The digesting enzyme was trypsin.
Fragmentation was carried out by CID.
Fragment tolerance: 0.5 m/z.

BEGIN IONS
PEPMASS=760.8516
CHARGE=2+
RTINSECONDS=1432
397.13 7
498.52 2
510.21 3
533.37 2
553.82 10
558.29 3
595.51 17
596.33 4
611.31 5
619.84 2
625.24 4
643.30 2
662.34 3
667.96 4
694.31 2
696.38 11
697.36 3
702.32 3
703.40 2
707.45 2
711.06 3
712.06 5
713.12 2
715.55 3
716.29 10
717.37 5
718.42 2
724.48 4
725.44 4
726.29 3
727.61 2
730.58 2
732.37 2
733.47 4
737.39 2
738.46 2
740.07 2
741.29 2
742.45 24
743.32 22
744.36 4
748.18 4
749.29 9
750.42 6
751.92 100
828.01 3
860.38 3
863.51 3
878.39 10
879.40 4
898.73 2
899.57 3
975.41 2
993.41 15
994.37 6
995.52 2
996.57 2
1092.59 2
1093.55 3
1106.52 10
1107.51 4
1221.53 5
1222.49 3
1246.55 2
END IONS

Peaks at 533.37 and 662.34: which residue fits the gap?
Gap: 128.97 | Match: glutamate (E) | Residue mass: 129.04

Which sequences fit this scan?
1) EGLDLDESEEEKK (near certain, 99%)

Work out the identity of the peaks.
751.92 = parent-18^2+, 993.41 = y8, 696.38 = y12^2+, 1106.52 = y9, 553.82 = y9^2+, 878.39 = y7, 749.29 = y6, 397.13 = b4-18, 994.37 = y8 isotope, 1221.53 = y10, 611.31 = y10^2+, 879.40 = y7 isotope, 1107.51 = y9 isotope, 625.24 = b6-18, 860.38 = y7-18, 662.34 = y5, 510.21 = b5-18, 1222.49 = y10 isotope, 975.41 = y8-18, 643.30 = b6, 533.37 = y4, 1246.55 = b11, 732.37 = y6-17

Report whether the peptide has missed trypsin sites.
1: after K12.

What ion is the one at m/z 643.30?
m/z 643.30 = b6; the first 6 residues (EGLDLD), charge 1+.